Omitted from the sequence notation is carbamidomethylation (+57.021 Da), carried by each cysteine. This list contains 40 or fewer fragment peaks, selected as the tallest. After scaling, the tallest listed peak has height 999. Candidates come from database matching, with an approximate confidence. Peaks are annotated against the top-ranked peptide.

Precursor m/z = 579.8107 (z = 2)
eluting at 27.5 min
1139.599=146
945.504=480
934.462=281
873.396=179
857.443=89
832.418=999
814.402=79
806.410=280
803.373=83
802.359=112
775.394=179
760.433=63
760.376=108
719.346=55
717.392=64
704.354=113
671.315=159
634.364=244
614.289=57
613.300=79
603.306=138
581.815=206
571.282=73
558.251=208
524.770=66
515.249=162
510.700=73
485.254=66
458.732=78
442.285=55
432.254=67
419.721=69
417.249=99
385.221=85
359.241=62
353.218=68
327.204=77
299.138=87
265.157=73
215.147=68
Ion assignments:
y3+ +ELR: 417.249
y5+ +AD: 603.306
y6+ +T: 704.354
y7+ +A: 775.394
y8+ +G: 832.418
y9+ +I: 945.504
b3+ +NVI: 327.204
y4-NH3+: 515.249
y8-H2O+: 814.402
Putative IDs:
1. NVIGATADELR (99%)
Mods: none
Elemental formula: C48H83N15O18
Theoretical neutral mass: 1157.6041 Da
Error: +2.4 ppm
Cleavages seen: 6 of 10
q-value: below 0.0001
Species: Brucella abortus
Order not fixed by the main ion series: N1-V2, A7-D8, E9-R11

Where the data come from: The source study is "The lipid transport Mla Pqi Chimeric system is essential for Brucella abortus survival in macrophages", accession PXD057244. organism=Brucella abortus. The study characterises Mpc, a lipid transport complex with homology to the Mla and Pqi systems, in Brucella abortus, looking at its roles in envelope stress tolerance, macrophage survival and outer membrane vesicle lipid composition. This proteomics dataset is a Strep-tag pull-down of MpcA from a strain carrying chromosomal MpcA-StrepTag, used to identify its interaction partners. Recorded for this sample: material: cell lysate; extract: Strep-tag affinity pull-down of MpcA (MagStrep XT beads). Proteins were digested with trypsin. The peptides were measured on timsTOF Pro.